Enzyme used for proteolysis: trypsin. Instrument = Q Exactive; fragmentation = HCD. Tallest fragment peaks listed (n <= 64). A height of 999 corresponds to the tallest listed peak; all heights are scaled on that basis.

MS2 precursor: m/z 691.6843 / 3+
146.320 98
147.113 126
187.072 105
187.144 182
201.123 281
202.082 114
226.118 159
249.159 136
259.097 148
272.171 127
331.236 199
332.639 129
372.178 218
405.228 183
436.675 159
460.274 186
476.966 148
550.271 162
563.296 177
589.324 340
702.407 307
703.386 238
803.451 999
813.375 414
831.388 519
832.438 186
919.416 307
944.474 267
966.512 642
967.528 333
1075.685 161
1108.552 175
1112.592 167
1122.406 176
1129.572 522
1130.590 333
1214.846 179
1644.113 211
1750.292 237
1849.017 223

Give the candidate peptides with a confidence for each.
NKEGDISSIYYTIEELAK 99%

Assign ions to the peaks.
147.113,y1
187.072,EG internal
201.123,y2-NH3
226.118,b2-NH3
331.236,y3
372.178,IEE internal
460.274,y4
589.324,y5
702.407,y6
803.451,y7
813.375,b8-H2O
831.388,b8
944.474,b9
966.512,y8
1129.572,y9

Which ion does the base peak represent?
At m/z 803.451 the ion is y7, which denotes the last 7 residues (TIEELAK), charge 1+.

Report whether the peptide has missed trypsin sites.
1, located after K2.

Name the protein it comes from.
Methylenetetrahydrofolate reductase (metF, B0MEJ6, Anaerostipes caccae), residues 22 to 39.

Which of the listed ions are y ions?
y1, y3, y4, y5, y6, y7, y8 and y9.